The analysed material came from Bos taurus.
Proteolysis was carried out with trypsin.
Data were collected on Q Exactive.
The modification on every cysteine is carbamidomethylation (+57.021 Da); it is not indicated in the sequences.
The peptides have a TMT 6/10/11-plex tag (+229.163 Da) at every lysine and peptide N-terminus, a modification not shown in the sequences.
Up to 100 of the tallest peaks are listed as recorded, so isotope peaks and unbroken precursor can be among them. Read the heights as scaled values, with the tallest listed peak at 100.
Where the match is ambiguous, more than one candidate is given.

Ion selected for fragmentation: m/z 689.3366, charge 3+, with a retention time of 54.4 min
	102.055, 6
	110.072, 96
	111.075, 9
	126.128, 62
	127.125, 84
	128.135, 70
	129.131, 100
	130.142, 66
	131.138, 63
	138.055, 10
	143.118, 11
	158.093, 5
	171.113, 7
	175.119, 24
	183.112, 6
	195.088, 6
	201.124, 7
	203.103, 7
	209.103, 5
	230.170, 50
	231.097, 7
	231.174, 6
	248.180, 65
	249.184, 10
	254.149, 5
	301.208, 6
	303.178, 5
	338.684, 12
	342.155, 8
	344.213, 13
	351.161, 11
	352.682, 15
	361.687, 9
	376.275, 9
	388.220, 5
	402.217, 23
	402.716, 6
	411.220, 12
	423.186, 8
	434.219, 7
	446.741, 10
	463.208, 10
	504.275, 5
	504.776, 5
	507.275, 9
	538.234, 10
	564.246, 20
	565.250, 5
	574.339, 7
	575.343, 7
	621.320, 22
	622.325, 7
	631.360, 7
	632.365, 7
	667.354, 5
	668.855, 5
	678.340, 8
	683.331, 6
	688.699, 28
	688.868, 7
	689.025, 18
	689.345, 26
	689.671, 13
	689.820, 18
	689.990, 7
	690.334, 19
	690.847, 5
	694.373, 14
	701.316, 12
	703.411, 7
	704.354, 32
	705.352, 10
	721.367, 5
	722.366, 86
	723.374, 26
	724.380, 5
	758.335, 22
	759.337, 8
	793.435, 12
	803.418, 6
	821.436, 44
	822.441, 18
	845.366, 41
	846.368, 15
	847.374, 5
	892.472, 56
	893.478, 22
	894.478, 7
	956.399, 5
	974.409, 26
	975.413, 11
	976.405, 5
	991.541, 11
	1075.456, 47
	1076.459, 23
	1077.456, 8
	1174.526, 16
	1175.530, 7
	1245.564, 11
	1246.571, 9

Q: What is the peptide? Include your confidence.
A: NYGGTVAVTESGHTCQR, 0.99

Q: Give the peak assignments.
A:
reporter 129.131
imm. H 110.072
b5 722.366
reporter 127.125
reporter 128.135
reporter 130.142
reporter 131.138
reporter 126.128
b7 892.472
tag ion 230.170
y9 1075.456
b6 821.436
y7 845.366
b5-H2O 704.354
y8 974.409
b5 13C 723.374
y1 175.119
y9 13C 1076.459
b7 13C 893.478
y6 758.335
b4 621.320
b6 13C 822.441
y10 1174.526
y7 13C 846.368
a5 694.373
b1 344.213
a6 793.435
y5 701.316
b8 991.541
y5²⁺ 351.161
y11 1245.564
VA-CO internal 143.118
y8 13C 975.413
y9²⁺ 538.234
y3 463.208
b5-H2O 13C 705.352
imm. H 13C 111.075
y11 13C 1246.571
b2 507.275
y9 13C2 1077.456
y7²⁺ 423.186
y6 13C 759.337
y5-H2O²⁺ 342.155
VA internal 171.113
TE-CO internal 203.103
TV internal 201.124
b4 13C 622.325
y10 13C 1175.530
b7 13C2 894.478
TE internal 231.097
imm. E 102.055
precursor-H2O³⁺ 683.331
b6-H2O 803.418
tag ion 13C 231.174
GH internal 195.088
TV-H2O internal 183.112
y8-H2O 956.399
y2 303.178
y7 13C2 847.374
y1-NH3 158.093
b5 13C2 724.380

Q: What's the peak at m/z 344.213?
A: It is b1 at m/z 344.213: the first residue (N), charge 1+.

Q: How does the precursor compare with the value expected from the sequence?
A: The calculated m/z equals 689.3356; accordingly, the error equals +1.4 ppm.